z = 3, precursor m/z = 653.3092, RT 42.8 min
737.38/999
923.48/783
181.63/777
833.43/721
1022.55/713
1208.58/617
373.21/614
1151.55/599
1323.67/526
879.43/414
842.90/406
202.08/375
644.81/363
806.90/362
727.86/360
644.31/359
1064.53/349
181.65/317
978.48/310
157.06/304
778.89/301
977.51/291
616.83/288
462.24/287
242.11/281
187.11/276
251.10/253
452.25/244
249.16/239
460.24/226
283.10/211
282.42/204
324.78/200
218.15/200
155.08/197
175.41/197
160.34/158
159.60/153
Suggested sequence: SNGSGTMSDVVK[Carboxymethyl]GVEYAAK [more likely than not, 75%]
Peaks accounted for: 737.38 -> y7+, 923.48 -> y8+, 1022.55 -> y9+, 1323.67 -> y12+, 202.08 -> b2+, 806.90 -> y15++, 727.86 -> y13++, 462.24 -> y8++, 452.25 -> y4+, 218.15 -> y2+

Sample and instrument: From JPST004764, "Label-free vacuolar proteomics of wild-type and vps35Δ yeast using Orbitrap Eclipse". The sample was sourced from Saccharomyces cerevisiae. Sample details: strain: BY4741; material: isolated vacuoles; genotype: vps35 deletion; time: stationary phase. The proteins underwent trypsin digestion. How were the spectra acquired? On Orbitrap Eclipse, using HCD.